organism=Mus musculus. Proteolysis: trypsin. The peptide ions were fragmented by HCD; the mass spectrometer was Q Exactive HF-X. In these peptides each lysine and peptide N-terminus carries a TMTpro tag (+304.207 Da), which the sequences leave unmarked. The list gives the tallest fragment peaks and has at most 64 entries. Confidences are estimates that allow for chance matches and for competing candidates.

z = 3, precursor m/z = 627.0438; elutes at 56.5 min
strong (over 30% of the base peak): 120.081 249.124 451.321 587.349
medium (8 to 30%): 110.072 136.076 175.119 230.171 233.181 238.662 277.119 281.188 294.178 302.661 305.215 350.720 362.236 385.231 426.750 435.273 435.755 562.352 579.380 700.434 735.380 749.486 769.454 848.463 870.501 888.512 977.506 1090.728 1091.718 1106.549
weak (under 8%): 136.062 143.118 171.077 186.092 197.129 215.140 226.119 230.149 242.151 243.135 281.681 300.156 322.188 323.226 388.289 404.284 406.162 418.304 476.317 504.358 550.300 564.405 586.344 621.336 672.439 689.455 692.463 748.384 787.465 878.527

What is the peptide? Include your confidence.
GPQLSTLEGLQK
ID confidence: 0.99

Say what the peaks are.
y1+ +K 451.321, y2+ +Q 579.380, y3+ +L 692.463, y4+ +G 749.486, y5+ +E 878.527, b1+ +G 362.236, b3+ +PQ 587.349, b4+ +L 700.434, b5+ +S 787.465, b6+ +T 888.512, y2-NH3+ 562.352, y2-NH3++ 281.681, b5-H2O+ 769.454, b6-H2O+ 870.501, a4+ 672.439, int. LEG 300.156, cleaved tag 305.215

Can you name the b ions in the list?
b1, b3, b4, b5 and b6.

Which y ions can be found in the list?
y1, y2, y3, y4 and y5.